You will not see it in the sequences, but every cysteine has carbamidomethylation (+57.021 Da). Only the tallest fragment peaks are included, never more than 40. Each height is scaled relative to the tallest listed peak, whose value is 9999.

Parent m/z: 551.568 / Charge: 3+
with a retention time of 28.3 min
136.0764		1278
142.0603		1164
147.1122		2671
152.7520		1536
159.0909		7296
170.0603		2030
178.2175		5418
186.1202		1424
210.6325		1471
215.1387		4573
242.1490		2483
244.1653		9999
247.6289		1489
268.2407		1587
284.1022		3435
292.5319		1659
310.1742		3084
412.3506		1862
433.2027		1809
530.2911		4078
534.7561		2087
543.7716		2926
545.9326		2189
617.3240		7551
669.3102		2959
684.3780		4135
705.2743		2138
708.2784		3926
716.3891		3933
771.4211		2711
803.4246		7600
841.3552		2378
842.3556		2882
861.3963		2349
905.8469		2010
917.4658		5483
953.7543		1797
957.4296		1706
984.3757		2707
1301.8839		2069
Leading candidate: CDRFEFECHQPK, very likely, 90%
PTMs: only the fixed ones
Intensity explained: 19%
Bond coverage: 4 of 11
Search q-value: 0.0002
Protein match: Sortilin-related receptor (SORL1, Q92673)
Location: 1471-1482
Organism: Homo sapiens
Observed mass: 1651.682 Da
Order not shown by the fragments: C1-E5, F6-E7, C8-Q10
Assignments: 147.11: y1 | 244.17: y2 | 669.31: y5 | 705.27: b10²⁺ | 708.28: b5 | 984.38: b7
Looks chimeric with: WNSVSPASAGK (2+, m/z 552.28): 530.29: y6 | 617.32: y7 | 716.39: y8 | 803.42: y9 | 917.47: y10

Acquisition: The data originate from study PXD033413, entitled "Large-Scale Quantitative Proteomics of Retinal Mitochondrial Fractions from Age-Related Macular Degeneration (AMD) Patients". Source organism: Homo sapiens. Sample details: material: retinal pigment epithelium, organelle-enriched fraction; clinical group: early AMD (Minnesota Grading System stage 2). Digestion enzyme: trypsin. Acquisition instrument: Orbitrap Fusion Lumos.